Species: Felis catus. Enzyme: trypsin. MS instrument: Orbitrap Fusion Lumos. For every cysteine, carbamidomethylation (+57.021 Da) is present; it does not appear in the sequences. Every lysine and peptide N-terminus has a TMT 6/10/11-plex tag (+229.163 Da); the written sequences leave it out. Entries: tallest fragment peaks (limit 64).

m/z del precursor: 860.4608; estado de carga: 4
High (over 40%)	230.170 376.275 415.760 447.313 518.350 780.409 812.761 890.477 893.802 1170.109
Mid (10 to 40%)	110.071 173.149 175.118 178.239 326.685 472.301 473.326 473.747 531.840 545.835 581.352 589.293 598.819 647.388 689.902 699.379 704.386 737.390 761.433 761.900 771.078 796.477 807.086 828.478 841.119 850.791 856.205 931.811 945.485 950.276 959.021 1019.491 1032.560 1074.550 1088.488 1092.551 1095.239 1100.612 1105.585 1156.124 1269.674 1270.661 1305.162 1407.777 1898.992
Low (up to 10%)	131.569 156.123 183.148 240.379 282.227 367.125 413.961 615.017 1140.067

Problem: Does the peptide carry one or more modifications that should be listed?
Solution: The answer is no.

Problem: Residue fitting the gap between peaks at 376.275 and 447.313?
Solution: The gap equals 71.038 and corresponds to alanine (A), which has a residue mass of 71.037.

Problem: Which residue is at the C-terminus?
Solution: Lysine (K).

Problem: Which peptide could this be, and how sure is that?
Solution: QKDIFAMDDKSENEPIENEAAK
Probability correct: 99%

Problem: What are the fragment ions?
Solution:
mz,ion
230.170,cleaved tag
376.275,y1
415.760,b3++
447.313,y2
472.301,b4++
518.350,y3
545.835,b5++
581.352,b6++
647.388,y4
699.379,b12+++
704.386,b8++
737.390,b13+++
761.433,y5
761.900,b9++
780.409,b14+++
812.761,b15+++
856.205,parent-NH3++++
890.477,y6
959.021,y13++
1100.612,y8
1105.585,b13++
1170.109,b14++
1305.162,y19++
1407.777,b8

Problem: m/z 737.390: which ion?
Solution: The peak at m/z 737.390 is b13+++: the first 13 residues (QKDIFAMDDKSEN), charge 3+.

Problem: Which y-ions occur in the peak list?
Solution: y1, y2, y3, y4, y5, y6, y8, y13 and y19.